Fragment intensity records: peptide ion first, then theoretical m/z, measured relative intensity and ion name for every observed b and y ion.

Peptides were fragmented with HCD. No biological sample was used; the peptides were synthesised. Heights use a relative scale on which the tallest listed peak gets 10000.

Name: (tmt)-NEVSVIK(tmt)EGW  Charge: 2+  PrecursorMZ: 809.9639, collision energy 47
473.2557 ... 10000 (b2)
659.3562 ... 7002 (b4)
344.2131 ... 5098 (b1)
572.3242 ... 4700 (b3)
758.4246 ... 2000 (b5)
748.4191 ... 1000 (y4)
871.5087 ... 700 (b6)
861.5032 ... 600 (y5)
960.5716 ... 200 (y6)
1047.6036 ... 200 (y7)
205.0972 ... 100 (y1)
614.8869 ... 100 (b7++)

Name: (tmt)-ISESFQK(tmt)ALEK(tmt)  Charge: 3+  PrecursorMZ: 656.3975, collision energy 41
376.2757 ... 10000 (y1)
343.2543 ... 4099 (b1)
505.3183 ... 3301 (y2)
689.4395 ... 2800 (y4)
639.8765 ... 2400 (b7++)
812.9692 ... 2400 (y10++)
618.4024 ... 2200 (y3)
559.3289 ... 1899 (b3)
430.2863 ... 1801 (b2)
646.3609 ... 1700 (b4)
704.9318 ... 1600 (y8++)
675.3951 ... 1300 (b8++)
921.4879 ... 1300 (b6)
523.8524 ... 1200 (y5++)
661.4158 ... 1200 (y7++)
796.4584 ... 1200 (b10++)
793.4293 ... 1100 (b5)
731.9371 ... 900 (b9++)
769.4531 ... 700 (y9++)
1046.6974 ... 500 (y5)

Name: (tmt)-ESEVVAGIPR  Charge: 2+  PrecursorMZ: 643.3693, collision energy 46
575.2874 ... 10000 (b3)
674.3558 ... 9502 (b4)
773.4243 ... 4800 (b5)
272.1717 ... 3899 (y2)
901.4828 ... 3000 (b7)
175.1190 ... 2700 (y1)
844.4614 ... 2500 (b6)
359.2128 ... 2400 (b1)
711.4512 ... 1600 (y7)
446.2448 ... 1500 (b2)
927.5258 ... 1400 (y9)
513.3143 ... 900 (y5)
612.3828 ... 900 (y6)
442.2773 ... 700 (y4)
464.2665 ... 700 (y9++)
385.2558 ... 400 (y3)

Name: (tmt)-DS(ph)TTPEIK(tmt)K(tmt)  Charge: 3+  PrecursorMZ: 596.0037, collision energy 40
536.8602 ... 10000 (y5++)
345.1971 ... 6802 (b1)
376.2757 ... 4600 (y1)
423.8125 ... 3501 (y3++)
637.9078 ... 2300 (y7++)
587.3840 ... 1600 (y6++)
1072.7130 ... 1600 (y5)
733.5336 ... 1100 (y2)
367.2704 ... 900 (y2++)
512.1955 ... 700 (b2)
721.4070 ... 500 (y8++)
846.6177 ... 500 (y3)

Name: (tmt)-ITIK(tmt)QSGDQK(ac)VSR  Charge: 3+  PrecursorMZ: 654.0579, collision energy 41
659.3835 ... 10000 (y5)
651.3951 ... 5801 (b8++)
175.1190 ... 5000 (y1)
343.2543 ... 4700 (b1)
444.3019 ... 4500 (b2)
715.4244 ... 2700 (b9++)
809.4597 ... 2100 (y12++)
918.4639 ... 2100 (y8)
262.1510 ... 1801 (y2)
457.8256 ... 1700 (b4++)
557.3860 ... 1600 (b3)
1046.5225 ... 1300 (y9)
521.8549 ... 1200 (b5++)
800.4772 ... 1200 (b10++)
531.3250 ... 1000 (y4)
702.3939 ... 1000 (y10++)
831.4319 ... 1000 (y7)
361.2194 ... 900 (y3)
758.9359 ... 800 (y11++)
893.5273 ... 800 (b12++)
565.3709 ... 500 (b6++)
593.8817 ... 500 (b7++)
1403.7804 ... 400 (y10)
774.4105 ... 300 (y6)
1429.8416 ... 300 (b9)
1301.7830 ... 200 (b8)

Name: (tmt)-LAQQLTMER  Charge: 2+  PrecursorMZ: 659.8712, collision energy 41
175.1190 ... 10000 (y1)
670.4086 ... 7300 (b4)
542.3500 ... 6802 (b3)
414.2914 ... 5801 (b2)
343.2543 ... 5698 (b1)
976.4880 ... 2700 (y8)
783.4926 ... 2100 (b5)
884.5403 ... 1500 (b6)
536.2497 ... 1300 (y4)
304.1616 ... 1000 (y2)
435.2020 ... 1000 (y3)
649.3338 ... 1000 (y5)
777.3923 ... 900 (y6)
905.4509 ... 800 (y7)
1015.5807 ... 200 (b7)

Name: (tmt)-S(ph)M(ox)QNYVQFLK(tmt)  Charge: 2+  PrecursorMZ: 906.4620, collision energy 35
376.2757 ... 10000 (y1)
636.4282 ... 5098 (y3)
764.4868 ... 5098 (y4)
489.3598 ... 4199 (y2)
863.5552 ... 3301 (y5)
397.1686 ... 2800 (b1)
1026.6185 ... 1700 (y6)
1140.6615 ... 1300 (y7)
786.3055 ... 500 (b4)
949.3688 ... 500 (b5)
1268.7201 ... 500 (y8)
1048.4373 ... 400 (b6)
672.2626 ... 300 (b3)
544.2040 ... 200 (b2)
1436.6483 ... 200 (b9)

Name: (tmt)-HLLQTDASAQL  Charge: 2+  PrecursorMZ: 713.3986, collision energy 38
469.2689 ... 10000 (b6++)
593.3973 ... 7100 (b3)
480.3132 ... 6001 (b2)
367.2291 ... 4700 (b1)
721.4558 ... 4299 (b4)
937.5305 ... 3899 (b6)
1008.5676 ... 1899 (b7)
504.7874 ... 1700 (b7++)
411.7554 ... 1600 (b5++)
260.1605 ... 1400 (y2)
1095.5996 ... 1400 (b8)
822.5035 ... 900 (b5)
1166.6367 ... 900 (b9)
132.1019 ... 800 (y1)
548.3034 ... 700 (b8++)
647.8513 ... 600 (b10++)